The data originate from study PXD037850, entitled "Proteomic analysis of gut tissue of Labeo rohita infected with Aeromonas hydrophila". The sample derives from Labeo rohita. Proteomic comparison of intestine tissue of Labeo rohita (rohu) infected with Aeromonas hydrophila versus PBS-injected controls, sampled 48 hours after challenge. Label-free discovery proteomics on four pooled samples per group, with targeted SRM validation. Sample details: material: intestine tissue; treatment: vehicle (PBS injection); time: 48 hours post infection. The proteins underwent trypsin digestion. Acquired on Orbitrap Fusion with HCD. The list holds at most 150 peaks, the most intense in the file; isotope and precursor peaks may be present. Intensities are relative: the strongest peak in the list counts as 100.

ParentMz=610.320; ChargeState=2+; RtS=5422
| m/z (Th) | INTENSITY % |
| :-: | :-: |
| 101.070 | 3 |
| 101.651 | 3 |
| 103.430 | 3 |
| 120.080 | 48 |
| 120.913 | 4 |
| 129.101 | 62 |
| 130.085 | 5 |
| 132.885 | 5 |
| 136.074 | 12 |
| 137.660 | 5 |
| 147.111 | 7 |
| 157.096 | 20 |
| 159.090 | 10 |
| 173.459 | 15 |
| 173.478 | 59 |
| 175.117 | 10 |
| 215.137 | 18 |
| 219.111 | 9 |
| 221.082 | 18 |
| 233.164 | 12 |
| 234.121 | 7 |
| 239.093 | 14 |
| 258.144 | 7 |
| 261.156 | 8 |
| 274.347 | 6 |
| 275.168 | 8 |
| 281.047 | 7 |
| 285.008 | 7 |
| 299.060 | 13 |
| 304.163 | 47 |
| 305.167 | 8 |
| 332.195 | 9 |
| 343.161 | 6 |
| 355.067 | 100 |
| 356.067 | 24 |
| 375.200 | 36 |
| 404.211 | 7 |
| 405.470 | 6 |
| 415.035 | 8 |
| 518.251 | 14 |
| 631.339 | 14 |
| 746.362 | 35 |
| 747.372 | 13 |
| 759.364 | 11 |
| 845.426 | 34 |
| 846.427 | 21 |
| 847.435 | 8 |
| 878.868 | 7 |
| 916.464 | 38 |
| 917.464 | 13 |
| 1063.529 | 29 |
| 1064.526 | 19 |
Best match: (carb)-IFAVDINEQK (confidence 90%)
Modified residues: carbamylation on the N-terminus
Chemical formula: C54H86N14O18
Theoretical neutral mass: 1218.6245 Da
Explained intensity: 56%
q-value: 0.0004
Protein's organism: Labeo rohita
Order not fixed by the main ion series: none
Assignments:
mz,ion
101.070,imm Q
120.080,imm F
129.101,a1
130.085,y1-NH3
147.111,y1
157.096,b1
219.111,internal-FA
258.144,y2-NH3
275.168,y2
304.163,b2
305.167,b2 isotope
343.161,internal-DIN
375.200,b3
404.211,y3
518.251,y4
631.339,y5
746.362,y6
747.372,y6 isotope
845.426,y7
846.427,y7 isotope
847.435,y7 2nd isotope
916.464,y8
917.464,y8 isotope
1063.529,y9
1064.526,y9 isotope